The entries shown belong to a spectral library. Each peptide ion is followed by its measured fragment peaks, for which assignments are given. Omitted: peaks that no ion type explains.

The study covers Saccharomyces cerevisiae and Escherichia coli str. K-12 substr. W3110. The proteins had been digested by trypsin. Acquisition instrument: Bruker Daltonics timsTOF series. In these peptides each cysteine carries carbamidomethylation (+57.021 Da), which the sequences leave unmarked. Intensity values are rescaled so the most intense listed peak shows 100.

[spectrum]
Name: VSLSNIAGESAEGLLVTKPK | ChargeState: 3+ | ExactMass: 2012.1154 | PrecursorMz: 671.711
mass	abundance (%)	label
244.167	20	y(2)
282.182	19	b(3)-H2O
345.141	23	int. AGES
413.236	17	int. EGLL
572.376	52	y(5)
685.391	22	b(7)
685.460	49	y(6)
798.530	26	y(7)
855.564	74	y(8)
914.009	46	y(18)++
984.605	54	y(9)
1029.520	19	b(11)
1055.632	30	y(10)
1142.689	15	y(11)
1328.746	27	y(13)
1399.780	100	y(14)
1713.936	95	y(17)
1897.029	41	y(19)-NH3
1914.049	82	y(19)
Confidence in the match: 0.99

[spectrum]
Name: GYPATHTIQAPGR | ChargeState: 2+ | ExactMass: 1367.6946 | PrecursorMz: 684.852
mass	abundance (%)	label
270.147	4	int. PAT
329.195	6	y(3)
389.185	3	b(4)
400.230	13	y(4)
440.250	3	y(8)++
481.759	3	y(9)-H2O++
526.283	5	y(10)++
565.806	19	y(11)-H2O++
641.383	11	y(6)
675.844	14	p-H2O++
728.343	2	b(7)
742.417	41	y(7)
841.431	3	b(8)
879.473	31	y(8)
980.527	31	y(9)
1022.512	3	b(10)-H2O
1051.561	11	y(10)
1148.621	100	y(11)
1368.703	89	p
Confidence in the match: 0.99